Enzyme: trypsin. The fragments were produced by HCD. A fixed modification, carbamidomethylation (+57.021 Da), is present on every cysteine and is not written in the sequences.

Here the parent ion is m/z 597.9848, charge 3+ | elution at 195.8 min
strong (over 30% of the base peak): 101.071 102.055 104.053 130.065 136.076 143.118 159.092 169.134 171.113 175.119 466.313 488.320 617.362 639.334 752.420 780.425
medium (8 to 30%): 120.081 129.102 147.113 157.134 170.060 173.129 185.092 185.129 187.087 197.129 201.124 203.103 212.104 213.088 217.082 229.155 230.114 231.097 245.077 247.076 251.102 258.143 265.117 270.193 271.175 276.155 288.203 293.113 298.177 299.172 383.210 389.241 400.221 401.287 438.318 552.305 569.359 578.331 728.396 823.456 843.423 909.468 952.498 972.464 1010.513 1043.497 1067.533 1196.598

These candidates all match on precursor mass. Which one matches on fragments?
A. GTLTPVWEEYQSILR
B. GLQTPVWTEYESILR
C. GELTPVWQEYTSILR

Option B, GLQTPVWTEYESILR. b and y ions with a match: 4 for A, 12 for B and 5 for C.

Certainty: high
Fragment matches:
immonium Q 101.071
immonium E 102.055
immonium Y 136.076
a2 143.118
immonium W 159.092
internal-PV-CO 169.134
b2 171.113
internal-SI-CO 173.129
y1 175.119
internal-PV 197.129
internal-SI 201.124
internal-TE-CO 203.103
internal-QT-H2O 212.104
internal-TE-H2O 213.088
internal-ES 217.082
internal-QT 230.114
internal-TE 231.097
internal-EY-CO 265.117
y2-H2O 270.193
a3 271.175
y2 288.203
internal-EY 293.113
internal-TPV 298.177
b3 299.172
internal-PVW 383.210
b4 400.221
y3 401.287
y4 488.320
b6-H2O 578.331
y5 617.362
y10-H2O++ 639.334
y6 780.425
y7 909.468
y8 1010.513
y9 1196.598